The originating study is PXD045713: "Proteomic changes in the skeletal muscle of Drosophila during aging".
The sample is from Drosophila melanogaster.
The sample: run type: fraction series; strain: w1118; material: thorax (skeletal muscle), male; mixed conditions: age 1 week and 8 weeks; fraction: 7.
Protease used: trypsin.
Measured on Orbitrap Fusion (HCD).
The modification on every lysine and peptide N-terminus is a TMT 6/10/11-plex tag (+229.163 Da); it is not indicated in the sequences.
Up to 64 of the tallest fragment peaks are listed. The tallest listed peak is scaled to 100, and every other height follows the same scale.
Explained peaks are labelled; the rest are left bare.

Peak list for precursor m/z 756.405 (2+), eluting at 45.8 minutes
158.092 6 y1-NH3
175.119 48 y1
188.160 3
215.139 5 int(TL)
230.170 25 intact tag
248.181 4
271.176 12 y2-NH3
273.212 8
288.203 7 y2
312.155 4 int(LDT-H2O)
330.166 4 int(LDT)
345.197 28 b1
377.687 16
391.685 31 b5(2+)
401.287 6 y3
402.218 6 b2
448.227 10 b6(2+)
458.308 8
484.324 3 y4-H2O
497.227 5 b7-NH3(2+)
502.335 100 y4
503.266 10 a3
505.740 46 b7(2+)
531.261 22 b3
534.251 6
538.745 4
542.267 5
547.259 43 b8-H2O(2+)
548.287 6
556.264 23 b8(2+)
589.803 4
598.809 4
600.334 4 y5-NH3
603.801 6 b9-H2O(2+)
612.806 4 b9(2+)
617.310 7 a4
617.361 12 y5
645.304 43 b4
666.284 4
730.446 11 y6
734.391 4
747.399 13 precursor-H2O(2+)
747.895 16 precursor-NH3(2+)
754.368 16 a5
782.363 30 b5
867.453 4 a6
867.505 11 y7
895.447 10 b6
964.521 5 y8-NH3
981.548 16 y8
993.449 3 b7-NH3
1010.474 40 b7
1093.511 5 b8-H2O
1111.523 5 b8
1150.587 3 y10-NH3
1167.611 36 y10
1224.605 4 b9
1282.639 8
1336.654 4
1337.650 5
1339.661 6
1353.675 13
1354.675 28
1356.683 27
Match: DGENHLDTLLR (99%)
Modifications: only the fixed ones | Chemical formula: C61[13C]4H107N18[15N]O22 | Monoisotopic mass: 1510.7943 Da | Cleavages seen: 10 of 10 | Order not fixed by the main ion series: none